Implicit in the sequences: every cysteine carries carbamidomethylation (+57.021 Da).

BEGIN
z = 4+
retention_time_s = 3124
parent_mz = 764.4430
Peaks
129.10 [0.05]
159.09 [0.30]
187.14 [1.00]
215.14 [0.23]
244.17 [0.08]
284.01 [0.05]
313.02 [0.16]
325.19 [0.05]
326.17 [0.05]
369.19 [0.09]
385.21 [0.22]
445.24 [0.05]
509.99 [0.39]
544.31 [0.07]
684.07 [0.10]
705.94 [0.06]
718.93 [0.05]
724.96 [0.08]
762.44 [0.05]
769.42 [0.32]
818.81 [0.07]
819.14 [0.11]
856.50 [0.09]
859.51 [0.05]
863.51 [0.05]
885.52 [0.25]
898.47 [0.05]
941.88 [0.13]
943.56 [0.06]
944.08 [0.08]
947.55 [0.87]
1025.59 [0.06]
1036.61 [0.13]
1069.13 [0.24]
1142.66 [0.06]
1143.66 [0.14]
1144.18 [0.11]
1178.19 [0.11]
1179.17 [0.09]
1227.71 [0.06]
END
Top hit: TLWSLVAFPKLKRQVLLYEPQVNSPK
Certainty: 99%
Formula: C145H232N36O36 | Theoretical neutral mass: 3053.7430 Da | Explained intensity: 70% | From protein: Cullin-5 (CUL5, Q93034) | Protein's organism: Homo sapiens | Neutral mass: 3053.743 Da | Stretches of unproven order: T1-L2, P9-K10, L11-Y18, P20-Q21, N23-S24, P25-K26
Identified fragments:
* 129.10 = y1-H2O
* 159.09 = immonium W
* 187.14 = a2
* 215.14 = b2
* 244.17 = y2
* 325.19 = internal-PQV
* 385.21 = y7²⁺
* 445.24 = y4
* 544.31 = y5
* 769.42 = y7
* 818.81 = y21³⁺
* 819.14 = y21³⁺+i
* 856.50 = y22³⁺
* 885.52 = y23³⁺
* 898.47 = y8
* 947.55 = y24³⁺
* 1069.13 = y18²⁺
* 1142.66 = y19²⁺
* 1143.66 = b10
* 1178.19 = y20²⁺
* 1227.71 = y21²⁺

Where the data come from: Biological source: Homo sapiens. Peptides were generated by digestion with trypsin. Peptides were fragmented with HCD.